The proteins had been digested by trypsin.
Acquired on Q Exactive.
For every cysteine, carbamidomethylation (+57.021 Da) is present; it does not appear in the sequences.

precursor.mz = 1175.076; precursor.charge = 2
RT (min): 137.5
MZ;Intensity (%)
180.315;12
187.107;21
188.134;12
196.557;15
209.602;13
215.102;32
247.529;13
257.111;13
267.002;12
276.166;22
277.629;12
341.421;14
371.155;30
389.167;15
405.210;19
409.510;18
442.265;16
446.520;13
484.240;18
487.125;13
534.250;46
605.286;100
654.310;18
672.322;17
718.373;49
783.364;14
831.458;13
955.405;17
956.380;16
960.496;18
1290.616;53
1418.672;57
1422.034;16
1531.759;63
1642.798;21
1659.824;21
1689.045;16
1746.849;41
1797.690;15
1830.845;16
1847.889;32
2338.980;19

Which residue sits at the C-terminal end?
Arginine (R).

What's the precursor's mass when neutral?
2348.137 Da. Working: subtract the proton mass 1.00728 from the m/z, then multiply by 2.

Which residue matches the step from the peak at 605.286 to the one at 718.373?
It works out to 113.087, which fits leucine or isoleucine (L/I) (residue mass 113.084).

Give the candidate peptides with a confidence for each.
DVSSLTSQLQDSQELLAEETR
Chance of being right: 0.99
Close rivals: none close

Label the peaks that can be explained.
187.107 (a2), 215.102 (b2), 276.166 (y2), 371.155 (b4-H2O), 389.167 (b4), 405.210 (y3), 484.240 (b5-H2O), 534.250 (y4), 605.286 (y5), 672.322 (b7-H2O), 718.373 (y6), 831.458 (y7), 960.496 (y8), 1290.616 (y11), 1418.672 (y12), 1531.759 (y13), 1642.798 (y14-NH3), 1659.824 (y14), 1746.849 (y15), 1847.889 (y16)

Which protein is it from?
Myosin, heavy chain 11a, smooth muscle (MYH11, A0A671WNR2), residues 1302 to 1322.

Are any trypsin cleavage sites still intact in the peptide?
None were missed.

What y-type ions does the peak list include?
y2, y3, y4, y5, y6, y7, y8, y11, y12, y13, y14, y15 and y16.